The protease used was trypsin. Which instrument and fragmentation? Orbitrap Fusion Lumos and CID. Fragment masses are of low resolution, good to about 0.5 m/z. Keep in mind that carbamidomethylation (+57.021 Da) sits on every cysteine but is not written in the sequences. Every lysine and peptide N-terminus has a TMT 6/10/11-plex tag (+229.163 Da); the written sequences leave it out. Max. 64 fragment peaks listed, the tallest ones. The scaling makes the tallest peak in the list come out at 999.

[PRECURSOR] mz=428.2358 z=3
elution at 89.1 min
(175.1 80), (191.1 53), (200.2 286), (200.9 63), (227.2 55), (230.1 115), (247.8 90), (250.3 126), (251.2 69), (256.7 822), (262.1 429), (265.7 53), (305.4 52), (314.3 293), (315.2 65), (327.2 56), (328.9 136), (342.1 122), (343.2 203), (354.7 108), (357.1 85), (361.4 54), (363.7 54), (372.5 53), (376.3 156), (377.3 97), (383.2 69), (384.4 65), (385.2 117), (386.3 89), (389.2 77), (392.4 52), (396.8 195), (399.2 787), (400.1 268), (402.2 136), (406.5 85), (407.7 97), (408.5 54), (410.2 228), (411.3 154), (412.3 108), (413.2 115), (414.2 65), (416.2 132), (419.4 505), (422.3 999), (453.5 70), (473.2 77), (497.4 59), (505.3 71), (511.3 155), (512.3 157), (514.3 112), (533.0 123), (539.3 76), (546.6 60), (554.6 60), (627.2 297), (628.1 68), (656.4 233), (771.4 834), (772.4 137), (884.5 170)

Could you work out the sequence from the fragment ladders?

For precursor m/z 428.2358 and charge 3+: neutral mass 1281.686 Da.

Start at 19.018 (water plus a proton) and follow the y series from the C-terminus:
y1 175.1: +156.1 = R
y2 262.1: +87.0 = S
y3 399.2: +137.1 = H
y4 512.3: +113.1 = L/I
y5 627.2: +114.9 = D
Remainder from the last y ion to MH+: 655.5 = a gap of unknown composition

b ladder, starting at 1.007 for a proton, read from the N-terminus:
b1 343.2: +342.2 = L/I with the terminal +229.16
b? 656.4: +313.2 = a gap of unknown composition
b? 771.4: +115.0 = D
b? 884.5: +113.1 = L/I
Remainder from the last b ion to MH+ minus water: 380.2 = a gap of unknown composition

So far the sequence reads L<313.2>DLHSR, with masses in place of the unread parts. L = Leu or Ile.

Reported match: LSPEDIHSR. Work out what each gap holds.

The gap of 313.2 is SPE, calculated 313.127.
Total: 1281.688 Da calculated, 1281.686 Da from the precursor.

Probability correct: 99%
Marked peaks:
422.3	parent-H2O^3+
771.4	b5
256.7	y4^2+
399.2	y3
262.1	y2
627.2	y5
314.3	y5^2+ or y8^3+
200.2	y3^2+
400.1	y3 M+1
656.4	b4
343.2	b1
884.5	b6
512.3	y4
511.3	b7^2+
772.4	b5 M+1
328.9	b4^2+
175.1	y1
628.1	y5 M+1